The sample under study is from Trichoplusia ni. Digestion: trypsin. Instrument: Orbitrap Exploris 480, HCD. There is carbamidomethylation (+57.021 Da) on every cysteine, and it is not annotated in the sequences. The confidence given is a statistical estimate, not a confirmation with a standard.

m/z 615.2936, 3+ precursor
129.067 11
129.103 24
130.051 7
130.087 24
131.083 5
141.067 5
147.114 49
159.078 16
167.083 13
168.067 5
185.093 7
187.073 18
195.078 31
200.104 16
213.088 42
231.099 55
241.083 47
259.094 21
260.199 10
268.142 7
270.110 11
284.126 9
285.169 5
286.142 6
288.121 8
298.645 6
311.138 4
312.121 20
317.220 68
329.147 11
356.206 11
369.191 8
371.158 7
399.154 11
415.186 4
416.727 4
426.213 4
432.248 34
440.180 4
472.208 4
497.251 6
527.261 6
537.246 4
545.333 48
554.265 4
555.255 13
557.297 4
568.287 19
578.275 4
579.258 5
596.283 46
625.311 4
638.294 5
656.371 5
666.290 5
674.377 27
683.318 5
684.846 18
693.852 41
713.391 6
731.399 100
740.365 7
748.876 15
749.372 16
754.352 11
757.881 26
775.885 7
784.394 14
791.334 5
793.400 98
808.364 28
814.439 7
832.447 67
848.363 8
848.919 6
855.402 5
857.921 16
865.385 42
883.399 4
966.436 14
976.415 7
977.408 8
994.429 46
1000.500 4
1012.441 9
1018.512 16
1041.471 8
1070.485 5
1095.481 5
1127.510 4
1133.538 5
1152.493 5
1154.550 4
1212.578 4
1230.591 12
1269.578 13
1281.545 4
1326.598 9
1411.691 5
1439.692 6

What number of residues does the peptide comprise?
It has 17 residues.

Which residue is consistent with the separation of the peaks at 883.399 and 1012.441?
Subtraction gives 129.042, which matches the residue mass of glutamate (E) (129.043).

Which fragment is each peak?
- y1-H2O, 129.103
- y1-NH3, 130.087
- int TG-CO, 131.083
- int TG-H2O, 141.067
- y1, 147.114
- int TG, 159.078
- int PD-CO, 185.093
- int GE, 187.073
- int AQ, 200.104
- int PD, 213.088
- a2, 231.099
- b2-H2O, 241.083
- b2, 259.094
- y2, 260.199
- int PDG, 270.110
- int QR, 285.169
- int LDG, 286.142
- int GET, 288.121
- b5-H2O++, 298.645
- int EAQ-H2O, 311.138
- b3-H2O, 312.121
- y3, 317.220
- int EAQ, 329.147
- int AQR, 356.206
- int RPD, 369.191
- int PDGE, 399.154
- int GELD, 415.186
- y8++, 416.727
- int RPDG, 426.213
- y4, 432.248
- b4-H2O, 440.180
- int QRPD, 497.251
- y5, 545.333
- b5-H2O, 596.283
- y6-H2O, 656.371
- y6, 674.377
- y13-H2O++, 684.846
- y13++, 693.852
- y7-H2O, 713.391
- y7, 731.399
- y14-H2O++, 748.876
- y14-NH3++, 749.372
- y14++, 757.881
- y15-H2O++, 784.394
- y15++, 793.400
- b7-H2O, 808.364
- y8-H2O, 814.439
- y8, 832.447
- y16-H2O++, 848.919
- a8, 855.402
- y16++, 857.921
- b8-H2O, 865.385
- b8, 883.399
- b9-H2O, 994.429
- y10-H2O, 1000.500
- b9, 1012.441
- y10, 1018.512
- b10-H2O, 1095.481
- y11, 1133.538
- b11-H2O, 1152.493
- y12-H2O, 1212.578
- y12, 1230.591
- b12-H2O, 1281.545

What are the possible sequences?
EEAQRPDGETGELDGLK - confident

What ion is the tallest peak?
m/z 731.399, ion y7, the last 7 residues (GELDGLK), charge 1+.

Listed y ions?
y1, y2, y3, y4, y5, y6, y7, y8, y10, y11, y12, y13, y14, y15 and y16.

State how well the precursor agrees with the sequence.
Using the theoretical m/z of 615.2938, one obtains an error of -0.3 ppm.